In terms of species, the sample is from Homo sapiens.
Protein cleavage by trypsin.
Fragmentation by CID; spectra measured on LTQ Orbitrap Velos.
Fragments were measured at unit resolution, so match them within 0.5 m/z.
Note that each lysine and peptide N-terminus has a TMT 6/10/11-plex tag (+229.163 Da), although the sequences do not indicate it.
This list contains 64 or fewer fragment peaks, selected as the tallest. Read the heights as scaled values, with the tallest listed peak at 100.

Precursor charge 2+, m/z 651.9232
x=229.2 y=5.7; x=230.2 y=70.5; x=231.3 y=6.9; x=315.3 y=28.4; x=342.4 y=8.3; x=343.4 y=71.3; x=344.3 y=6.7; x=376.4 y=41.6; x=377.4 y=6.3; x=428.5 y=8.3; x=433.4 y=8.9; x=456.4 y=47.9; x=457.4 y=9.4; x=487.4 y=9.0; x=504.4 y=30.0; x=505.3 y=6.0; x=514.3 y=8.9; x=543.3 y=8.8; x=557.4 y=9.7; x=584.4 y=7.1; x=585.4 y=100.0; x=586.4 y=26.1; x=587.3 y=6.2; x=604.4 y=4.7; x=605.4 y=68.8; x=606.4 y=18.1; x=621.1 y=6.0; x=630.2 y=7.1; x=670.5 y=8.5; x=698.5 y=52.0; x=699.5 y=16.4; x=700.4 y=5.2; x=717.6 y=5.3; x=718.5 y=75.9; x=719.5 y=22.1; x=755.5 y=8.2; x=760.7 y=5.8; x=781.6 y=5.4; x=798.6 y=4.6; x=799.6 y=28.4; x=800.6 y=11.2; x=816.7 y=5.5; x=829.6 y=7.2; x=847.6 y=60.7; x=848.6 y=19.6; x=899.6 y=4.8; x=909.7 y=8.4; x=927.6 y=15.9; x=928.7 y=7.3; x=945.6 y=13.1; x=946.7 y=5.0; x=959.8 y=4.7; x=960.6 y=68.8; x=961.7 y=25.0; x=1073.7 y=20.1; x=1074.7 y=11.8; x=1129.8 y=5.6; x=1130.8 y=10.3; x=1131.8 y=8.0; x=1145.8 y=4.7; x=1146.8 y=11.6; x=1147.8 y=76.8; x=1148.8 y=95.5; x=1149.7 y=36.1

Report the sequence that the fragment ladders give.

Precursor neutral mass is 1301.832 Da (m/z 651.9232, charge state 2+).

Starting from water plus a proton (19.018), the y series reads from the C-terminus:
y1 376.4: +357.4 = K(+229.16)
y2 504.4: +128.0 = Q
y3 605.4: +101.0 = T
y4 718.5: +113.1 = L/I
y5 847.6: +129.1 = E
y6 960.6: +113.0 = L/I
Last y ion to whole peptide (MH+): 342.2 = L/I with the terminal +229.16

b ions read from the N-terminal end; the starting point is a proton (1.007):
b1 343.4: +342.4 = L/I with the terminal +229.16
b2 456.4: +113.0 = L/I
b3 585.4: +129.0 = E
b4 698.5: +113.1 = L/I
b5 799.6: +101.1 = T
b6 927.6: +128.0 = Q
Delta mass, final b ion to full peptide (MH+ minus water): 357.2 = K(+229.16)

Calculated mass 1301.832 Da; matched peptide LLELTQK. Note that the steps do not separate L from I.

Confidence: 0.99
Fragment annotation: 376.4: y1, 504.4: y2, 605.4: y3, 718.5: y4, 847.6: y5, 960.6: y6, 343.4: b1, 456.4: b2, 585.4: b3, 698.5: b4, 799.6: b5, 927.6: b6, 487.4: y2-NH3, 829.6: y5-H2O, 781.6: b5-H2O, 909.7: b6-H2O, 315.3: a1, 428.5: a2, 557.4: a3, 670.5: a4, 899.6: a6, 377.4: y1+i, 457.4: b2+i, 505.3: y2+i, 586.4: b3+i, 606.4: y3+i, 699.5: b4+i, 719.5: y4+i, 800.6: b5+i, 848.6: y5+i, 928.7: b6+i, 961.7: y6+i